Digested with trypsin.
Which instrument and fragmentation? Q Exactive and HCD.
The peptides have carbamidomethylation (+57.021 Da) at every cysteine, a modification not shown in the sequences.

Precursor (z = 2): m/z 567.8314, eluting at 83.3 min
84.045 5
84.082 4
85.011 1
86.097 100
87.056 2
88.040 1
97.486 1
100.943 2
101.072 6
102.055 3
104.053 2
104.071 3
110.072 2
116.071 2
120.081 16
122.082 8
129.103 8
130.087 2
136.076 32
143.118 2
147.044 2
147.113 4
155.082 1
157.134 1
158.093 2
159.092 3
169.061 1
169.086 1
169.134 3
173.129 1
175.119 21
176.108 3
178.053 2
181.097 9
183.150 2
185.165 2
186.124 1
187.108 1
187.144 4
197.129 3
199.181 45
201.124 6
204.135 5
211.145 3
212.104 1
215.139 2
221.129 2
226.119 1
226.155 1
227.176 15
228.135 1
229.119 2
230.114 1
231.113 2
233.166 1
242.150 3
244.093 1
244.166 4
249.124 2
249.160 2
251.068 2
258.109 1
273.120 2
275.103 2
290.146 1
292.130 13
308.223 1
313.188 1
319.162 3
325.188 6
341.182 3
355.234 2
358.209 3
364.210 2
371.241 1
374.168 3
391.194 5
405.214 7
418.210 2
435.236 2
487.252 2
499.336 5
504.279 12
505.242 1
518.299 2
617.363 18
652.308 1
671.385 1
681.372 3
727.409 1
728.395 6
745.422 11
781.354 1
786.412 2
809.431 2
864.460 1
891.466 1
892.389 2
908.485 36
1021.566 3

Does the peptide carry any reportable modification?
Nope.

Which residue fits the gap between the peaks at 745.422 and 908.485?
The separation is 163.063, consistent with tyrosine (Y) at residue mass 163.063.

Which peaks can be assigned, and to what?
m/z 175.119: y1
m/z 290.146: y2
m/z 391.194: y3
m/z 504.279: y4
m/z 617.363: y5
m/z 745.422: y6
m/z 908.485: y7
m/z 1021.566: y8
m/z 227.176: b2
m/z 518.299: b4
m/z 158.093: y1-NH3
m/z 273.120: y2-NH3
m/z 374.168: y3-NH3
m/z 487.252: y4-NH3
m/z 727.409: y6-H2O
m/z 728.395: y6-NH3
m/z 364.210: y6-H2O++
m/z 891.466: y7-NH3
m/z 199.181: a2
m/z 187.144: LT-CO internal
m/z 197.129: LT-H2O internal
m/z 215.139: LT internal
m/z 242.150: QI internal
m/z 292.130: YQ internal
m/z 355.234: QIL internal
m/z 405.214: IYQ internal
m/z 84.045: Imm-Q-NH3
m/z 86.097: Imm-L/I
m/z 88.040: Imm-D
m/z 101.072: Imm-Q
m/z 136.076: Imm-Y

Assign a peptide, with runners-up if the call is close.
IIYQILTDR - 0.99

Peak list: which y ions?
y1, y2, y3, y4, y5, y6, y7 and y8.

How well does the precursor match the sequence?
Calculated m/z 567.8295 implies an error of +3.3 ppm.

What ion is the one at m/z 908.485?
The ion y7 gives the peak at m/z 908.485; it corresponds to the last 7 residues (YQILTDR), charge 1+.